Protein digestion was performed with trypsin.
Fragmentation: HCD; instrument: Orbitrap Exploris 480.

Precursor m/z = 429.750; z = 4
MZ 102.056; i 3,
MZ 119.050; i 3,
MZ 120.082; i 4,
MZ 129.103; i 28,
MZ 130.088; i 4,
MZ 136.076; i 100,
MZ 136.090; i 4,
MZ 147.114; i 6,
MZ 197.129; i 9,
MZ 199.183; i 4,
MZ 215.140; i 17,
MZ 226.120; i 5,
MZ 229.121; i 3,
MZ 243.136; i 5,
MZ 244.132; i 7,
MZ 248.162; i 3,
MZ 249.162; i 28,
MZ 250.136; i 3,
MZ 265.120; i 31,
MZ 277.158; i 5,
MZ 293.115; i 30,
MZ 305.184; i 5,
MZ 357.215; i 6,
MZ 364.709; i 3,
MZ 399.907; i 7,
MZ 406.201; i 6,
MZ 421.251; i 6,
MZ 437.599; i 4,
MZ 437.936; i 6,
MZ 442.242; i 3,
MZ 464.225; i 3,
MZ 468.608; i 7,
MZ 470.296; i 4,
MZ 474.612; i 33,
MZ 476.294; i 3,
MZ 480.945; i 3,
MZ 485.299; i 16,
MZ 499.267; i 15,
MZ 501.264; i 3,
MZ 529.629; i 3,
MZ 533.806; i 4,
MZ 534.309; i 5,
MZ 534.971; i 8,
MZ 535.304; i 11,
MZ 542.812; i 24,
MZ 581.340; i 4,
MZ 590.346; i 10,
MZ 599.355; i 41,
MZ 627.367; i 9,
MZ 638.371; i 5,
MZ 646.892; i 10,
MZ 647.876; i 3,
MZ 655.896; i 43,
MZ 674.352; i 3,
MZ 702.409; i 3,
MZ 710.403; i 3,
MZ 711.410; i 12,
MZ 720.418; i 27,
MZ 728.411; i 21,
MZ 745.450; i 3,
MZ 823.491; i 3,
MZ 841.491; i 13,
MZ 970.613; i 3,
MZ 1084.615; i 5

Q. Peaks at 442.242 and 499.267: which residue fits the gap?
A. The gap is 57.025, which matches glycine (G), residue mass 57.021.

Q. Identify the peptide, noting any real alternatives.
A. LYEILDKITKGHGTK [99%]

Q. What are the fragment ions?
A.
- E immonium, 102.056
- y1-18, 129.103
- y1-17, 130.088
- Y immonium, 136.076
- y1, 147.114
- internal IT-18, 197.129
- internal IT, 215.140
- internal LD, 229.121
- internal EI, 243.136
- internal DK, 244.132
- y2, 248.162
- a2, 249.162
- y5^2+, 250.136
- internal YE-28, 265.120
- b2, 277.158
- internal YE, 293.115
- y3, 305.184
- internal LDK, 357.215
- y7^2+, 364.709
- y11^3+, 399.907
- b3, 406.201
- y8^2+, 421.251
- y12^3+, 437.599
- y12^3+ M+1, 437.936
- y4, 442.242
- y9-18^2+, 476.294
- y9^2+, 485.299
- y5, 499.267
- y10-18^2+, 533.806
- y10-18^2+ M+1, 534.309
- y14^3+, 534.971
- y14^3+ M+1, 535.304
- y10^2+, 542.812
- y11-18^2+, 590.346
- y11^2+, 599.355
- y6, 627.367
- y12-18^2+, 646.892
- y12^2+, 655.896
- y7-18, 710.403
- y13-18^2+, 711.410
- y13^2+, 720.418
- y7, 728.411
- y8-18, 823.491
- y8, 841.491
- y10, 1084.615

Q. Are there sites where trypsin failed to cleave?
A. 2 altogether: after K7 and K10.

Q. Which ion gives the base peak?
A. Ion Y immonium is the peak at m/z 136.076: the immonium ion of tyrosine.